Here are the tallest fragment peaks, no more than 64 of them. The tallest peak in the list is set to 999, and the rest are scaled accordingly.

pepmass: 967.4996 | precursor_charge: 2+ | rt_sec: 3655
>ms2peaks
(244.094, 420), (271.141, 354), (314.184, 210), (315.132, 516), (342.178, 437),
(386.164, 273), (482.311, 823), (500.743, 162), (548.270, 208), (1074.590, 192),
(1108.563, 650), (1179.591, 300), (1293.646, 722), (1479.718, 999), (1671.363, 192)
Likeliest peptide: GVNALWNAGGFMYAPPIR
How sure: 0.90
Modified residues: none
Molecular formula: C90H132N24O22S
Error: +9.2 ppm
Bonds covered: 7 of 17
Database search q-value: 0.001
Annotation: 1479.718 (y13) | 482.311 (y4) | 1293.646 (y12) | 1108.563 (y10) | 342.178 (b4) | 271.141 (b3) | 1179.591 (y11) | 314.184 (a4)

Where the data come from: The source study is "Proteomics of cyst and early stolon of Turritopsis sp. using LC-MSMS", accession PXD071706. The sample: organism: Turritopsis sp; material: early stolon; treatment: mechanical injury. Proteolysis was carried out with trypsin. Spectra were recorded on LTQ Orbitrap using HCD fragmentation.